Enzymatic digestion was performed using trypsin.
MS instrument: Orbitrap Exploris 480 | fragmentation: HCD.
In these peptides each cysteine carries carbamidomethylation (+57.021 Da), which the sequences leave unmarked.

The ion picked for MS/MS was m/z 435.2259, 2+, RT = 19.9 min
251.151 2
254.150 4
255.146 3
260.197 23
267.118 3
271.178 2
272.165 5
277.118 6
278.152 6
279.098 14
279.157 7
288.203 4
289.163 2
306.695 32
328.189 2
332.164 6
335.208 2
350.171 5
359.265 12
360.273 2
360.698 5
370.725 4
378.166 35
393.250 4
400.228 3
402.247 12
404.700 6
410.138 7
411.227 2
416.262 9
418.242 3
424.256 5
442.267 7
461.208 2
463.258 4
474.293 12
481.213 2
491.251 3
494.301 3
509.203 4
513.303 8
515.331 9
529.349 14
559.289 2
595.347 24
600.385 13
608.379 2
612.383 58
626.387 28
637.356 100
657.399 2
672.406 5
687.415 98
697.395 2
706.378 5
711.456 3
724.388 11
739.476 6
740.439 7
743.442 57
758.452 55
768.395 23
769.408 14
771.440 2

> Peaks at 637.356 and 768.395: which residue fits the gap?
A residue mass of 131.040, that of methionine (M), matches the observed gap of 131.039.

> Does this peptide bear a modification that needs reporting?
No, none.

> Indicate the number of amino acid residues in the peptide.
Residue count: 7.

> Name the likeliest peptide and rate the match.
{"TMYDVIK": "very strong"}

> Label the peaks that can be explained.
y5 (637.356); internal YDV (378.166); y2 (260.197); y6 (768.395); y4 (474.293); y3 (359.265); internal MYD (410.138); internal YDVI (491.251); internal DVI (328.189)